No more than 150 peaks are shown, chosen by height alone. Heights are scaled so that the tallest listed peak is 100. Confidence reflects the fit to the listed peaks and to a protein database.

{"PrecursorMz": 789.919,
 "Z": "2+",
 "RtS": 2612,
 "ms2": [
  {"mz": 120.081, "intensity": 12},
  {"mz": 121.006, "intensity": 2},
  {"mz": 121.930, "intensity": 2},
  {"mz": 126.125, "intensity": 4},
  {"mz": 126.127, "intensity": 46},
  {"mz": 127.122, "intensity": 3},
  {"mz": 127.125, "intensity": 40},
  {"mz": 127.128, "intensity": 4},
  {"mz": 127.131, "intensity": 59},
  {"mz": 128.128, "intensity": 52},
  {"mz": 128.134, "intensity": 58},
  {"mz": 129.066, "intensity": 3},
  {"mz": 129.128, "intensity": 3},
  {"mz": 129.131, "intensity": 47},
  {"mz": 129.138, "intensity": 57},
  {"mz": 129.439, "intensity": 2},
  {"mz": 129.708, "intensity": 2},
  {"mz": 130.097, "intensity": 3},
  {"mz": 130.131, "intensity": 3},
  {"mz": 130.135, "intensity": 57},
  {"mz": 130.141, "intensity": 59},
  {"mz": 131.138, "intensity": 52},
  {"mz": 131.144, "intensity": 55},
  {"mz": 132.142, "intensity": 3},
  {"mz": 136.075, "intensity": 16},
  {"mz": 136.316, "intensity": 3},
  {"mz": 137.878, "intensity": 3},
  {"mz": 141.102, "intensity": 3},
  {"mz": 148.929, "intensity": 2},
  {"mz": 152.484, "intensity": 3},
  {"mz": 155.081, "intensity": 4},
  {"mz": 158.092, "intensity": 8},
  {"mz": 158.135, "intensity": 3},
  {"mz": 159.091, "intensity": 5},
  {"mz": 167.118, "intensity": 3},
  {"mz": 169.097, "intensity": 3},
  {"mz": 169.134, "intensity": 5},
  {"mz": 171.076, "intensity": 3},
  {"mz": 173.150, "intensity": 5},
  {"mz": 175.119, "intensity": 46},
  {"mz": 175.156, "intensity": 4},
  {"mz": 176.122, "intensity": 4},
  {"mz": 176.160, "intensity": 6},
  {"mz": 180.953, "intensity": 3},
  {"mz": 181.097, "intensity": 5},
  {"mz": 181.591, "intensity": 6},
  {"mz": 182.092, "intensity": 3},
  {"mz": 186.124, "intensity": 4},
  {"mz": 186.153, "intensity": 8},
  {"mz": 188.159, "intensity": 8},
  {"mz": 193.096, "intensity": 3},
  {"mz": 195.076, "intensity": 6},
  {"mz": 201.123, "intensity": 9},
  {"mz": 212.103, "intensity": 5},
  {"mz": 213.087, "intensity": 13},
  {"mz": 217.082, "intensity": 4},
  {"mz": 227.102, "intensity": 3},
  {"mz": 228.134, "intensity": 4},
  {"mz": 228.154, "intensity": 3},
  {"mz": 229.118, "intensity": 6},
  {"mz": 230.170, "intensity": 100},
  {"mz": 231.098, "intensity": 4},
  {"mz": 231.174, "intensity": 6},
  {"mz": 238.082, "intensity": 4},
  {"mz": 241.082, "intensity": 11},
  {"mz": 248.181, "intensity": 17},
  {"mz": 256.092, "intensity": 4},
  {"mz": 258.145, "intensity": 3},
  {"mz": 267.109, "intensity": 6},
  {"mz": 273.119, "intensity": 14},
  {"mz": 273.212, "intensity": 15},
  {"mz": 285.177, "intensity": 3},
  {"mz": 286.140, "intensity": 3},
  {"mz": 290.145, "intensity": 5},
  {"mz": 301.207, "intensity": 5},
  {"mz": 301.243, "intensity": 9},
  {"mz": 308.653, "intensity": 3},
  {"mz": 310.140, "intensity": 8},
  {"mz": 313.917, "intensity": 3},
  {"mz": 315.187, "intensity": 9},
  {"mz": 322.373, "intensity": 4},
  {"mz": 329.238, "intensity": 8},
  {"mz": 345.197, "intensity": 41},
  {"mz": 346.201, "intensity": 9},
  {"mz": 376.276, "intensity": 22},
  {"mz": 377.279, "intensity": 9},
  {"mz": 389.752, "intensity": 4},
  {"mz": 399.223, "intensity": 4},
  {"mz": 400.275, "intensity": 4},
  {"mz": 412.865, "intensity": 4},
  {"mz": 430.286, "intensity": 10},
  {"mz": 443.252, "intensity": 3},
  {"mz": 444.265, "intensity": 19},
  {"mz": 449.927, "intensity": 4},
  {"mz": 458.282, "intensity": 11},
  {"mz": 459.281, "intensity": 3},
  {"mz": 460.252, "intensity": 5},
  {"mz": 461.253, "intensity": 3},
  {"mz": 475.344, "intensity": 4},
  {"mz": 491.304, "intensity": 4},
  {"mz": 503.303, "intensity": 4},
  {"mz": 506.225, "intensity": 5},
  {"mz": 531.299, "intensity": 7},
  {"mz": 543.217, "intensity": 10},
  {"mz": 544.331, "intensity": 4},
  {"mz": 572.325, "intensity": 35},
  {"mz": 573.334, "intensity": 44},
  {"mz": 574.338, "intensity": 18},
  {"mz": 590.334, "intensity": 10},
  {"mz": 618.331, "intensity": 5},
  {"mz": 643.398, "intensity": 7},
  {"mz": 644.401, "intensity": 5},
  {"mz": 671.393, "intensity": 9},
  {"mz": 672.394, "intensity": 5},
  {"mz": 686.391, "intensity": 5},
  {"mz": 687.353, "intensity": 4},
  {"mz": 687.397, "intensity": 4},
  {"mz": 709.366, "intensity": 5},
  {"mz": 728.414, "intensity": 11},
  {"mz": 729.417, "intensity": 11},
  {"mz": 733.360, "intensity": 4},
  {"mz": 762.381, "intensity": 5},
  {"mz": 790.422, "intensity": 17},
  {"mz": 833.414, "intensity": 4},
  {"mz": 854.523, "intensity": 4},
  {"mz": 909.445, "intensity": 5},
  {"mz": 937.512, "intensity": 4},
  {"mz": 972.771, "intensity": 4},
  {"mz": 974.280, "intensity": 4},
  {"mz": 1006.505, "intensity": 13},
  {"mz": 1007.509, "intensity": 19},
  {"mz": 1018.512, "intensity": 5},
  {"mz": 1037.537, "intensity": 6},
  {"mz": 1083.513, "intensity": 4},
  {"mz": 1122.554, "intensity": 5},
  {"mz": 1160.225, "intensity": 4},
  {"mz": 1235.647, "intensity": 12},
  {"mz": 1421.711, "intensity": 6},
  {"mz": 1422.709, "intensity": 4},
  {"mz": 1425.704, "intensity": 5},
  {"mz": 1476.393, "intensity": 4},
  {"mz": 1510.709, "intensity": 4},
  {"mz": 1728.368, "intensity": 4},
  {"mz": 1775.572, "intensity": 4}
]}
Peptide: (+229.16)-DLNVGYDIGLDR
Assignment confidence: near certain, 99%
Formula: C66[13C]4H112N17[15N]O23
Bonds covered: 9 of 11
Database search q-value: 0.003
From protein: Inward rectifier potassium channel 4 (Kcnj4, P52190)
Protein positions: 241-252
Taxon: Rattus norvegicus
Order not shown by the fragments: Y6-D7, G9-L10
Explained peaks: 126.125 (tag reporter); 126.127 (tag reporter); 127.122 (tag reporter); 127.125 (tag reporter); 127.128 (tag reporter); 127.131 (tag reporter); 128.128 (tag reporter); 128.134 (tag reporter); 129.128 (tag reporter); 129.131 (tag reporter); 129.138 (tag reporter); 130.131 (tag reporter); 130.135 (tag reporter); 130.141 (tag reporter); 131.138 (tag reporter); 131.144 (tag reporter); 132.142 (tag reporter+i); 136.075 (Imm-Y); 158.092 (y1-NH3); 175.119 (y1); 176.122 (y1+i); 230.170 (tag ion); 231.174 (tag ion+i); 273.119 (y2-NH3); 286.140 (internal-DIG); 290.145 (y2); 345.197 (b1); 346.201 (b1+i); 399.223 (internal-DIGL); 430.286 (a2); 458.282 (b2); 459.281 (b2+i); 460.252 (y4); 544.331 (a3); 572.325 (b3); 573.334 (y5); 574.338 (y5+i); 643.398 (a4); 644.401 (a4+i); 671.393 (b4); 672.394 (b4+i); 728.414 (b5); 833.414 (y7-H2O); 1006.505 (b7); 1007.509 (y9)

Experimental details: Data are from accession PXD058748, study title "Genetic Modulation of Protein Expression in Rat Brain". Material from Rattus norvegicus was analysed. The proteins underwent trypsin digestion. Instrument used: Orbitrap Fusion. Fragmentation used: HCD.